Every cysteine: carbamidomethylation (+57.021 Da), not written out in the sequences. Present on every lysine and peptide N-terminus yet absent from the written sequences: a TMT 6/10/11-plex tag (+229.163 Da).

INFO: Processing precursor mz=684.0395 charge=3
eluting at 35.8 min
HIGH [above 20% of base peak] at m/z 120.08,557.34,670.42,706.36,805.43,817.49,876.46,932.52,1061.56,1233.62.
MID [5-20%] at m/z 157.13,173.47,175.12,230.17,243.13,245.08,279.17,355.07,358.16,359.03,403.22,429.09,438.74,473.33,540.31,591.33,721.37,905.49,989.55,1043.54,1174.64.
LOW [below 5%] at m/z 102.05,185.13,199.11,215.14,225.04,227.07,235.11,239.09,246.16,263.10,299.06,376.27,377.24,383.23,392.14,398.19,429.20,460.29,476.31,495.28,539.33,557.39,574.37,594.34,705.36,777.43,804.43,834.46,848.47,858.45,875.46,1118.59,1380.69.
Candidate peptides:
  FVDDVALEDFLPTLAR [firm, 99%]
Formula: C92[13C]4H149N20[15N]O28
Monoisotopic mass: 2049.0985 Da
Precursor error: -0.9 ppm
Intensity explained: 83%
Source protein: Putative rho guanyl-nucleotide exchange factor (CTHT_0036870, G0S7M6)
Protein's organism: Chaetomium thermophilum
Order taken from the database: T13-L14
Annotated peaks: {"102.05": "Imm-E", "120.08": "Imm-F", "157.13": "int AL-CO", "175.12": "y1", "185.13": "int AL", "199.11": "int PT", "215.14": "int TL", "227.07": "int ED-H2O", "230.17": "cleaved tag", "235.11": "int DF-CO", "243.13": "int LE", "245.08": "int ED", "246.16": "y2", "263.10": "int DF", "279.17": "y5^2", "358.16": "int LED", "377.24": "b1", "383.23": "int PTLA", "392.14": "int EDF", "429.20": "int VDDV", "460.29": "y4", "476.31": "b2", "539.33": "y5-H2O", "540.31": "y5-NH3", "557.34": "y5", "591.33": "b3", "670.42": "y6", "706.36": "b4", "777.43": "a5", "805.43": "b5", "817.49": "y7", "848.47": "a6", "858.45": "b6-H2O", "876.46": "b6", "932.52": "y8", "989.55": "b7", "1043.54": "y9-H2O", "1061.56": "y9", "1118.59": "b8", "1174.64": "y10", "1233.62": "b9", "1380.69": "b10"}

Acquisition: Species sampled: Thermochaetoides thermophila. Sample conditions: strain: CGMCC 3.17990; material: mycelium; medium: CCM medium; time: 3 days growth; temperature: 30, 50 and 55 °C mixed in one TMT set; fraction: 2. Protein digestion was performed with trypsin. These are HCD spectra acquired on Q Exactive Plus.